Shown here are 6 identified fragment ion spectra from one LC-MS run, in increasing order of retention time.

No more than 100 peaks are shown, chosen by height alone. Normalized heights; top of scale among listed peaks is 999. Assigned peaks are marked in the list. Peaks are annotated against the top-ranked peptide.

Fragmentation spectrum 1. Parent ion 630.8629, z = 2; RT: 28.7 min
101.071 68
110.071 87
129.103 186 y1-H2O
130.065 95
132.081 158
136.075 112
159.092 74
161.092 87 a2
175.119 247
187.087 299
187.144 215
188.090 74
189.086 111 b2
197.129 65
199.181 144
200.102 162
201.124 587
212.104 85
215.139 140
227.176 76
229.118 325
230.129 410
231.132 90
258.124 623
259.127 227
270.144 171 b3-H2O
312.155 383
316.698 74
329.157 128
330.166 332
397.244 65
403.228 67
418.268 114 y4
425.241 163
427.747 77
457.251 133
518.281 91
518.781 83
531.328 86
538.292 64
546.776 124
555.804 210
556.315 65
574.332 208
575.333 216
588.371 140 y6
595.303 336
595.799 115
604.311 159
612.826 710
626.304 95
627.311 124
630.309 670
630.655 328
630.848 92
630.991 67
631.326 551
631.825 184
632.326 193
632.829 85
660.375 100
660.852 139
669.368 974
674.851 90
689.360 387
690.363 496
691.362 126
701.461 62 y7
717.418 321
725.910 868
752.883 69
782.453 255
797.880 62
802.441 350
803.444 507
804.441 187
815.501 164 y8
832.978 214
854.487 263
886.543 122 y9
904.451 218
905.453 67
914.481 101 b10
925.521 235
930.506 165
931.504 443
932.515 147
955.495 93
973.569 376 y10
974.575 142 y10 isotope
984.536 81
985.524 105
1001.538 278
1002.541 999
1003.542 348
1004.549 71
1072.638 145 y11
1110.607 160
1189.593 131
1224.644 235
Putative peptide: STVSANLAVALSK
Assignment confidence: fairly confident, 90%
Organism: Akkermansia muciniphila | Order not shown by the fragments: S1-T2, A8-V9, L11-K13
Probably mixed in: DLTIIINGQAHSVKVER/3 at m/z 631.69, with 175.119 y1, 229.118 b2, 330.166 b3, 403.228 y3, 531.328 y4, 854.487 y7, 925.521 y8, 1110.607 y10, 1224.644 y11

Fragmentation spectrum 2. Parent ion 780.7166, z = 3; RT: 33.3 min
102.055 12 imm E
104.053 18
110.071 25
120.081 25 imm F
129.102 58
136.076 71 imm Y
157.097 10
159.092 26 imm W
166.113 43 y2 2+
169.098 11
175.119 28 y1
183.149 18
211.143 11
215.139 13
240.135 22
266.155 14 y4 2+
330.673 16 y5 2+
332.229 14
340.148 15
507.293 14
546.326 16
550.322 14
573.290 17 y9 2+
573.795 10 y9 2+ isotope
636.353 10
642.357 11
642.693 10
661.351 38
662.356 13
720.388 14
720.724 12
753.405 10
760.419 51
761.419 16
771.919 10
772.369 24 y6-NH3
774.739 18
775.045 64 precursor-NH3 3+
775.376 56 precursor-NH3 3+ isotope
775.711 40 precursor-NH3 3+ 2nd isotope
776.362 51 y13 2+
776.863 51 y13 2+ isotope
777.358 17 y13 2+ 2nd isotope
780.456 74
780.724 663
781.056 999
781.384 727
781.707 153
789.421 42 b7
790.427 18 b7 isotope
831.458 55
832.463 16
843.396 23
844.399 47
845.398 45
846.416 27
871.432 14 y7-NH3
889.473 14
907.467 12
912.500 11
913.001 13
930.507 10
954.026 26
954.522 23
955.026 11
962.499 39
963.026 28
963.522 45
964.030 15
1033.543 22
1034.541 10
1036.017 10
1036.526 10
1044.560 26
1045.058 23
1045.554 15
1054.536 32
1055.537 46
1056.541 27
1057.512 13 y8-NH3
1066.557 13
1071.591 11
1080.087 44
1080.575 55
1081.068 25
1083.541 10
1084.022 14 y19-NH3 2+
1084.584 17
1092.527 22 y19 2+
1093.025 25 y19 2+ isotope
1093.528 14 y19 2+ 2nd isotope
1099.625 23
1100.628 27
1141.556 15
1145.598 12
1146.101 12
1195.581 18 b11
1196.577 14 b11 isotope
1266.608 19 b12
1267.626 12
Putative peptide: RILFSGDGYGEAWVEEAERR
Assignment confidence: fairly confident, 90%
Organism: Akkermansia muciniphila | Order not shown by the fragments: I2-D7, G8-E11, W13-E15, A17-E18

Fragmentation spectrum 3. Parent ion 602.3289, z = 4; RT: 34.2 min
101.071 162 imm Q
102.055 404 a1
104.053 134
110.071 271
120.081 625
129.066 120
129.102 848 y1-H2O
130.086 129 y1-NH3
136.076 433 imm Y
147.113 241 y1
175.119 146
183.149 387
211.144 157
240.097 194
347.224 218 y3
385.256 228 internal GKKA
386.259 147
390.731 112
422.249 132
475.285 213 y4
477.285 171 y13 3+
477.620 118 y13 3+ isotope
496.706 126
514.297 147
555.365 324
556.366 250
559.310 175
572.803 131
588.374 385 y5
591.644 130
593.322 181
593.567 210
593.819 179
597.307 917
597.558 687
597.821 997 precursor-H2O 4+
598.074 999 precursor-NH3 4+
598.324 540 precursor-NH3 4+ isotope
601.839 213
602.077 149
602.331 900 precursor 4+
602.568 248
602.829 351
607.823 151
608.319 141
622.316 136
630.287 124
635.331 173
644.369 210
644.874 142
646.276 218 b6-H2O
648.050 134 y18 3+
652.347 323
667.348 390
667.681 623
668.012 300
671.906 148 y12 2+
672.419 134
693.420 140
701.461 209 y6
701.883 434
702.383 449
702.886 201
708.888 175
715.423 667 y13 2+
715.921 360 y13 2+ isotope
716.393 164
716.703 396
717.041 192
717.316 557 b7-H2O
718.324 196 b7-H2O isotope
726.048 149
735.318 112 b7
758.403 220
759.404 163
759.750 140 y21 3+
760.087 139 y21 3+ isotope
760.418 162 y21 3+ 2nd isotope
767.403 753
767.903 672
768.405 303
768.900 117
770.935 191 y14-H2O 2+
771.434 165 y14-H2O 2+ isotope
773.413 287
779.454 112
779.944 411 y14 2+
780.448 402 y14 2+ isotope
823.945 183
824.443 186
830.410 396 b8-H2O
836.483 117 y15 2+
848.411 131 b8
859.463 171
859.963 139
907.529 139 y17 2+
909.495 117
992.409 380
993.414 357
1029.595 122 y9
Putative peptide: EGDYKAALESGKKAEQLLQSLK
Assignment confidence: confident, 99%
Organism: Akkermansia muciniphila | Order not shown by the fragments: G2-Y4, G11-K13, A14-Q16, S20-L21

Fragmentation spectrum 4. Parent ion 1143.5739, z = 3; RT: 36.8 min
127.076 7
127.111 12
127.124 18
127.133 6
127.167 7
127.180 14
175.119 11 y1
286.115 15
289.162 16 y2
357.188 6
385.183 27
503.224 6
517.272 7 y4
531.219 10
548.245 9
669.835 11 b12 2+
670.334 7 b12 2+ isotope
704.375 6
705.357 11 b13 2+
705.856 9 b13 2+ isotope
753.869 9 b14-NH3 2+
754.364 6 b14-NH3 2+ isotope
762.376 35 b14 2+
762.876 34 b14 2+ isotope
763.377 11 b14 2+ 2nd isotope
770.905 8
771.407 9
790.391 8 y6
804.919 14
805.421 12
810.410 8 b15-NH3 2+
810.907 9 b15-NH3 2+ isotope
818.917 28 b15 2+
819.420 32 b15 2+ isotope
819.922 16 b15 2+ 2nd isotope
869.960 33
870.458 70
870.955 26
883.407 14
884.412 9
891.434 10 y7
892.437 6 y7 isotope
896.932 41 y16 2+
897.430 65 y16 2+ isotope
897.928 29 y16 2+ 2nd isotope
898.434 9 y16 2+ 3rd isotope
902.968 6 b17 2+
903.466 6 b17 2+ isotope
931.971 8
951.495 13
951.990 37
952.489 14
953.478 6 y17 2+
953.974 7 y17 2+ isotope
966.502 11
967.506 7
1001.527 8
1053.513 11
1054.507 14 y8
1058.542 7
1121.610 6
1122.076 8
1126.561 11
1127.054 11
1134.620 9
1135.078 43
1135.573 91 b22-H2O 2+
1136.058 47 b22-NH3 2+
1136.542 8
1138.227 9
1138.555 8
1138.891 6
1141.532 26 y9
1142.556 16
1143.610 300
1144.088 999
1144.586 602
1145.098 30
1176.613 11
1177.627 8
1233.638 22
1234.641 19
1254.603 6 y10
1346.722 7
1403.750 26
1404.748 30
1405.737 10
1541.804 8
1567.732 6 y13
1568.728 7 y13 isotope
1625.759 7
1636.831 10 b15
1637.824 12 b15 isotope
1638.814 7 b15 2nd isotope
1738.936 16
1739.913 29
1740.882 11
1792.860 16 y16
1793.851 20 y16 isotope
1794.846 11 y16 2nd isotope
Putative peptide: NDKRPEILGAEDANLPAGPDTISYTSWLDNR
Assignment confidence: fairly confident, 90%
Organism: Akkermansia muciniphila | Order not shown by the fragments: N1-D12, P16-A17, P19-T21, S26-W27, L28-D29
Probably mixed in: NGNVYPTHGLGPIAQYMNLAR/2 at m/z 1143.57, with 286.115 b3, 385.183 b4, 548.245 b5, 883.407 b8, 1053.513 b10, 1233.638 y11, 1346.722 y12, 1403.750 y13

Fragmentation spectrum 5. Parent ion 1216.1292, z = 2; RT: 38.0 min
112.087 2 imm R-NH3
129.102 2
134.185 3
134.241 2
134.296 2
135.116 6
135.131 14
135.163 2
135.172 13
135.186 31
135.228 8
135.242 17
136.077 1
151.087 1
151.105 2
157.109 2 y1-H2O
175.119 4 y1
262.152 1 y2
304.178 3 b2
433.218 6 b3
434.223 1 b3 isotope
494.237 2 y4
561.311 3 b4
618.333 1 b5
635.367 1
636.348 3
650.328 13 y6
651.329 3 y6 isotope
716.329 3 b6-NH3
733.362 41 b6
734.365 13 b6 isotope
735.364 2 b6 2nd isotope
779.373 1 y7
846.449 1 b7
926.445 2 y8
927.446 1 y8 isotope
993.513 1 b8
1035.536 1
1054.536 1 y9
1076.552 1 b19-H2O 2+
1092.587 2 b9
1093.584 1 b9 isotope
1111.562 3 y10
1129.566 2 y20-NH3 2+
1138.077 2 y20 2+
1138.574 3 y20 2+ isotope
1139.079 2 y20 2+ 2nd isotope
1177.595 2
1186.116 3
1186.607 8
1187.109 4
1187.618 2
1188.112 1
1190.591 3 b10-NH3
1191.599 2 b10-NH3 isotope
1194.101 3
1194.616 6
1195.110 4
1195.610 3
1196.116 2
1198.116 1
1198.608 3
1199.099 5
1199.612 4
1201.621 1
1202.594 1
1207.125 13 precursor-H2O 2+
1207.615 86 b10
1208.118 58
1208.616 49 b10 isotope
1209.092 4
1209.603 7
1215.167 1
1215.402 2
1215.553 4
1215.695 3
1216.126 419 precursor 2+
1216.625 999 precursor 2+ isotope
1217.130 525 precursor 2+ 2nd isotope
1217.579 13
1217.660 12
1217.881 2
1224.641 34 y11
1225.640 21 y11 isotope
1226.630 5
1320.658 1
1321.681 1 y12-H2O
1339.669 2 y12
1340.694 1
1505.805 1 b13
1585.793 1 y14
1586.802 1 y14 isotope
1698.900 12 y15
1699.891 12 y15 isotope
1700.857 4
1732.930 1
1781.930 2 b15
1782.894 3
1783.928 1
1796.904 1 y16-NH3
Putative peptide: RFEKGDIFVDLGKFEGVMTSR
Assignment confidence: confident, 99%
Organism: Akkermansia muciniphila | Order not shown by the fragments: G16-V17, M18-T19

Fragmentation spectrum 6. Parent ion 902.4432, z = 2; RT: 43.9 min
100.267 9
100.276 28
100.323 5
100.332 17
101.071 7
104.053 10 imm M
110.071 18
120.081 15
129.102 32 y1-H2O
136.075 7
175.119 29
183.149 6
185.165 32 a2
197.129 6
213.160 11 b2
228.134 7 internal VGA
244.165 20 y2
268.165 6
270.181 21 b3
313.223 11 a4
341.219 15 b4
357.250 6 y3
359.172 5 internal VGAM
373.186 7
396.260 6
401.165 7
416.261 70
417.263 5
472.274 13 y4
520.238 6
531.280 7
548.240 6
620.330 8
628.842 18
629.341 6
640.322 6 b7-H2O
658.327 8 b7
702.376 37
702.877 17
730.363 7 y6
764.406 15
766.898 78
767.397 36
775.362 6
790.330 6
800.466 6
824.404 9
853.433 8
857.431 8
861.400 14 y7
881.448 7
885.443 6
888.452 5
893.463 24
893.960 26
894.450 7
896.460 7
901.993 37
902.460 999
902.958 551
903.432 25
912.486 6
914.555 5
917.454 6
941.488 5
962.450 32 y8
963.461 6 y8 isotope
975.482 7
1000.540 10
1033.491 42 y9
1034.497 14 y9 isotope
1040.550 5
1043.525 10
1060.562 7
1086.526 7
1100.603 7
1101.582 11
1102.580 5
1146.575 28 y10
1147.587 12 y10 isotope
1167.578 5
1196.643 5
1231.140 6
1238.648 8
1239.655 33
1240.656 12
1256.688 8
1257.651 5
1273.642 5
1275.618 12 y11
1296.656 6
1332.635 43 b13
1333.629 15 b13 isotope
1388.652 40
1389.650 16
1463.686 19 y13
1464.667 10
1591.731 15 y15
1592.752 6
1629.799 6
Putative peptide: LVGAMGELATMEEDLPK
Assignment confidence: fairly confident, 90%
Organism: Akkermansia muciniphila | Order not shown by the fragments: L1-V2, M5-G6, P16-K17

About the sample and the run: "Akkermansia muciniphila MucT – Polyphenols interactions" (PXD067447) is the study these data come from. The origin of the sample is Akkermansia muciniphila ATCC BAA-835. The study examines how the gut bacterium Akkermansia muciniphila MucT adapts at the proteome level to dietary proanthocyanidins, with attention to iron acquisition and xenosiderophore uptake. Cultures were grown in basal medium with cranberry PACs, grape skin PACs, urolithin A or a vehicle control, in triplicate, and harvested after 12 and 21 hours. Recorded for this sample: strain: MucT (ATCC BAA-835); material: cells; medium: basal medium; treatment: vehicle control; time: 21 h. Digestion of the proteins employed trypsin. Instrument: Orbitrap Exploris 480, HCD.